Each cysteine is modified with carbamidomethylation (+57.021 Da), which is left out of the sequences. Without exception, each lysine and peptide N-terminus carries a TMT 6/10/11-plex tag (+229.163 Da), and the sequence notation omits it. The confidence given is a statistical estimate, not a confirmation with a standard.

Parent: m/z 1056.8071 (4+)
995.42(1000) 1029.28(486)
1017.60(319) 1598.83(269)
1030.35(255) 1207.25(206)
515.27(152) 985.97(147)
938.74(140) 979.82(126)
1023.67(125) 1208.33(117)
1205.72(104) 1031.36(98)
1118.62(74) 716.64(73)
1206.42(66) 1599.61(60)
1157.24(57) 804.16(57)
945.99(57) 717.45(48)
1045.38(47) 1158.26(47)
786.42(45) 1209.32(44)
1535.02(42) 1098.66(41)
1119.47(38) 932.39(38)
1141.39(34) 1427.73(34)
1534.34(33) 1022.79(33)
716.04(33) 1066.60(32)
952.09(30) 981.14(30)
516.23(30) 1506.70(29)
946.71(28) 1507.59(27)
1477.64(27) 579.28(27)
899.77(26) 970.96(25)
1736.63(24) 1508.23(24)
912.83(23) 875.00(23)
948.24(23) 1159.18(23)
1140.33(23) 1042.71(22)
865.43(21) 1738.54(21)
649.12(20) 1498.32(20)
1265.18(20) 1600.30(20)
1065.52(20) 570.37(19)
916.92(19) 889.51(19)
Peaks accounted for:
y8²⁺: 515.27
y9²⁺: 579.28
y4: 649.12
y7: 932.39
b12²⁺: 938.74
b13-H2O²⁺ or b22³⁺: 985.97
b13²⁺ or a5: 995.42
b5 or b23³⁺: 1023.67
y8: 1029.28
y8 isotope: 1030.35
y19²⁺: 1118.62
y9: 1157.24
y9 isotope: 1158.26
b17²⁺: 1205.72
y31-H2O³⁺: 1207.25
b22²⁺: 1477.64
b23²⁺: 1534.34
b24²⁺: 1598.83
Suggested sequence: KLGEHACPFTFEIPPNLPCSVTLQPGPEDTGK 90%
Formula: C181[13C]12H302N43[15N]3O55S2 | Theoretical neutral mass: 4223.2004 Da | Explained intensity: 61% | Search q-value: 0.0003 | Taxon: Mus musculus | Measured neutral mass: 4223.199 Da

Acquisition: Organism of origin: Mus musculus. The protease used was trypsin. Tandem mass spectra were obtained by CID. Fragment masses are of low resolution, good to about 0.5 m/z.